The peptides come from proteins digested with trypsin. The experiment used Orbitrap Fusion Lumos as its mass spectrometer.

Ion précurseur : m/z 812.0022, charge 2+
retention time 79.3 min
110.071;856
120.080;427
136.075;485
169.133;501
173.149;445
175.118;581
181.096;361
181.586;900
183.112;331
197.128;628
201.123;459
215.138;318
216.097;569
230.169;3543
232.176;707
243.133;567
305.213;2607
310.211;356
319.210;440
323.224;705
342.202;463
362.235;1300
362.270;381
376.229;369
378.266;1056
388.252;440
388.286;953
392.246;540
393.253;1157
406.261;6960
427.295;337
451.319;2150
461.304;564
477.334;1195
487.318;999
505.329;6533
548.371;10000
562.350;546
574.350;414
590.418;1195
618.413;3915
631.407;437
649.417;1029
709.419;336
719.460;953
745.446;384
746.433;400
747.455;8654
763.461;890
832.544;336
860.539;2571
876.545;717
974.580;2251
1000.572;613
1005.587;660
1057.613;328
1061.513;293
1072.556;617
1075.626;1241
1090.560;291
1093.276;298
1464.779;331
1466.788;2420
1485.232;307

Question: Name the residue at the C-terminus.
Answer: K, that is, lysine.

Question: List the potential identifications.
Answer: (tmtpro)-TVIEINTPK(tmtpro)
Conf.: 0.99

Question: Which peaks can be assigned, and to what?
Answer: 548.37 = y2, 747.46 = b4, 406.26 = b1, 505.33 = b2, 618.41 = b3, 305.21 = whole tag, 860.54 = b5, 974.58 = b6, 451.32 = y1, 1075.63 = b7, 477.33 = a2, 590.42 = a3, 378.27 = a1, 649.42 = y3, 487.32 = b2-H2O, 719.46 = a4, 763.46 = y4, 876.55 = y5, 1005.59 = y6, 216.10 = int. NT, 243.13 = int. IE, 342.20 = int. VIE, 631.41 = y3-H2O, 746.43 = y4-NH3, 745.45 = y4-H2O, 832.54 = a5, 1057.61 = b7-H2O, 215.14 = int. IE-CO